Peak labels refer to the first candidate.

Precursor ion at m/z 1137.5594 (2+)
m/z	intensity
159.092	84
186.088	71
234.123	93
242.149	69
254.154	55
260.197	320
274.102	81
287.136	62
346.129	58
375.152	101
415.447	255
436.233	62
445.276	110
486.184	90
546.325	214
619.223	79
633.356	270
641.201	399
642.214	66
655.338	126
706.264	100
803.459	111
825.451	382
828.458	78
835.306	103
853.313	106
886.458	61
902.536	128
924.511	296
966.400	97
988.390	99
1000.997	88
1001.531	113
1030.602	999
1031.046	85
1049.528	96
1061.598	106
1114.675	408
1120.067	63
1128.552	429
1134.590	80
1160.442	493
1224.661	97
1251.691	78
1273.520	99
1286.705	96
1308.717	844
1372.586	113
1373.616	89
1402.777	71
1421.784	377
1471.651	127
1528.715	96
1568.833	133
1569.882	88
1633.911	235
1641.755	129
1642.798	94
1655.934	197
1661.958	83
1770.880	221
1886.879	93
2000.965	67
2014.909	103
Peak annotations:
y2 +IK	260.20
y4 +GQ	445.28
y5 +T	546.33
y6 +S	633.36
y8 +GL	803.46
y9 +V	902.54
y11 +LV	1114.68
y12 +D(na)	1251.69
y13 +G	1308.72
y14 +I	1421.78
y16^2+ +SF	828.46
y19^2+ +TED	1001.00
b3 +SGE	274.10
b4 +T	375.15
b6 +ED	619.22
b7 +S	706.26
b8 +F	853.31
b9 +I	966.40
b11 +GD(na)	1160.44
b12 +L	1273.52
b13 +V	1372.59
b14 +V	1471.65
b16 +GL	1641.76
b19 +STG	1886.88
b20 +Q	2014.91
b5-18	486.18
b8-18	835.31
p-18^2+	1128.55
internal GQ	186.09
internal QI	242.15
internal TGQ	287.14
Sequences that fit: {"SGETEDSFIGDLVVGLSTGQIK + a sodium ion in place of a proton (+21.982 Da) (site open)": "fairly confident"}
Taxon: Drosophila melanogaster
Precursor neutral mass: 2273.104 Da

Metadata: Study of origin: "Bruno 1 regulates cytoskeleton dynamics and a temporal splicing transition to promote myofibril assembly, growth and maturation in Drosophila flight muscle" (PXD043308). The sample was obtained from Drosophila melanogaster. Conditions of this sample: material: flight muscle. Digestion protease: trypsin. MS instrument: Q Exactive HF | fragmentation: HCD.